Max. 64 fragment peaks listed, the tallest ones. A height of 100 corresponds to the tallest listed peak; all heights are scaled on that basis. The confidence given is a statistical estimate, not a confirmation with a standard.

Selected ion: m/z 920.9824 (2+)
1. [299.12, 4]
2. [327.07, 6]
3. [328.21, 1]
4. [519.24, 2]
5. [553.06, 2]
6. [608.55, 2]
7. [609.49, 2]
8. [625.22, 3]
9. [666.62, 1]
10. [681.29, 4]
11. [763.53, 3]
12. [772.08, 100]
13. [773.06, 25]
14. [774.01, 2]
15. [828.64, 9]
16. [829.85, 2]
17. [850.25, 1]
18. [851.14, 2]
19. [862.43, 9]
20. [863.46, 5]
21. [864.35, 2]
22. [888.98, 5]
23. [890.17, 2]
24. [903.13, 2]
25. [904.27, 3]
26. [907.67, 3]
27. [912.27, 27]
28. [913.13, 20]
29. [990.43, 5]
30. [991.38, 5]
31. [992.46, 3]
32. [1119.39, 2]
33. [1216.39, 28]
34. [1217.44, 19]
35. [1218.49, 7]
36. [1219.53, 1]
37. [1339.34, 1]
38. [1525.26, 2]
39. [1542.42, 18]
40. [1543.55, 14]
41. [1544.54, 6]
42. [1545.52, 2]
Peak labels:
y5	519.24
y8	862.43
y9	990.43
y10	1119.39
y11	1216.39
y14	1542.42
y14^2	772.08
y15^2	828.64
b3	299.12
b6	625.22
b8	851.14
y8 iso1	863.46
y11 iso1	1217.44
y14 iso1	1543.55
Call: NAIPNDPEKPFVTSGVR
Probability: 99%
Next best: none close
PTMs: none
Theoretical neutral mass: 1839.9479 Da
Precursor error: +1.3 ppm
Cleavages seen: 7 of 16
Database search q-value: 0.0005

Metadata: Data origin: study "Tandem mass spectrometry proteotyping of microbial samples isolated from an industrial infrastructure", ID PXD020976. Cell pellets lysed in LDS buffer with bead-beating, short SDS-PAGE migration, in-gel trypsin digestion, nanoLC C18 gradient, LTQ-Orbitrap XL MS/MS. The protease used was trypsin. Fragments were measured at unit resolution, so match them within 0.5 m/z.